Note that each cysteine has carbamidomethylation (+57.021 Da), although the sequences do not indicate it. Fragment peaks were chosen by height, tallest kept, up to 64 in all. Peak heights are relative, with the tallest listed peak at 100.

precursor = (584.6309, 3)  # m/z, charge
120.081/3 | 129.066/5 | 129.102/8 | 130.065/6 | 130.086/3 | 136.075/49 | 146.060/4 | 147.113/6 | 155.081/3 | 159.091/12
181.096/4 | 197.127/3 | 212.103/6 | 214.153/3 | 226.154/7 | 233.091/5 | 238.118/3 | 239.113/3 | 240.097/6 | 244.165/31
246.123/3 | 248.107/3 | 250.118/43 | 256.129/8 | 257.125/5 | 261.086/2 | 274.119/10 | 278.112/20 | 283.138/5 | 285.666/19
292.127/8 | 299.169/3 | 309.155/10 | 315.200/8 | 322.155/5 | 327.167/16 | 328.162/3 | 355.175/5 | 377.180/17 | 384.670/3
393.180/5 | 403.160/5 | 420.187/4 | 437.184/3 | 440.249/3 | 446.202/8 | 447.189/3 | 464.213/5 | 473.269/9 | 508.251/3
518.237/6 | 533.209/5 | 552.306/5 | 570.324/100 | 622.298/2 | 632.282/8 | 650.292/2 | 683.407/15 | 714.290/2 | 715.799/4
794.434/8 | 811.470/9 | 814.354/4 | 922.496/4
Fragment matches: 129.10 -> y1-H2O; 130.09 -> y1-NH3; 136.08 -> Y immonium; 147.11 -> y1; 155.08 -> internal PG; 159.09 -> W immonium; 226.15 -> y2-H2O; 238.12 -> internal PGT-H2O; 244.17 -> y2; 246.12 -> internal SW-CO; 250.12 -> a2; 256.13 -> internal PGT; 257.13 -> internal QQ; 261.09 -> b2-NH3; 274.12 -> internal SW; 278.11 -> b2; 285.67 -> y6(2+); 292.13 -> internal YQ; 315.20 -> y3; 327.17 -> internal PGTA; 377.18 -> b3; 420.19 -> internal YQQ; 437.18 -> internal SWY; 446.20 -> b4-H2O; 447.19 -> b4-NH3; 464.21 -> b4; 473.27 -> y5; 552.31 -> y6-H2O; 570.32 -> y6; 622.30 -> a5; 632.28 -> b5-H2O; 650.29 -> b5; 683.41 -> y7; 794.43 -> y8-NH3; 811.47 -> y8; 922.50 -> y9-NH3
Interpretation: NYVSWYQQLPGTAPK (prob. 0.99)
Mods: none
Molecular formula: C82H118N20O23
Calculated mass: 1750.8679 Da
Mass error: +1.7 ppm
Explained intensity: 79%
From protein: Immunoglobulin lambda variable 1-51 (IGLV1-51, P01701)
Peptide ends: one end was not made by the enzyme
Residues the ladder does not order: N1-Y2, Y6-Q7, G11-T12

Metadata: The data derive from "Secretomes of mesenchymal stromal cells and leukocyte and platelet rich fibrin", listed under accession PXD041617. The biological source of the sample is Homo sapiens. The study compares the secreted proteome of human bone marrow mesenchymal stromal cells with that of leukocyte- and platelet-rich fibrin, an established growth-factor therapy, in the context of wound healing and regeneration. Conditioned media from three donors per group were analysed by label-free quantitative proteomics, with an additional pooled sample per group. The protein sample was treated with trypsin for digestion. Peptides were fragmented with HCD and the spectra were recorded on LTQ Orbitrap Elite.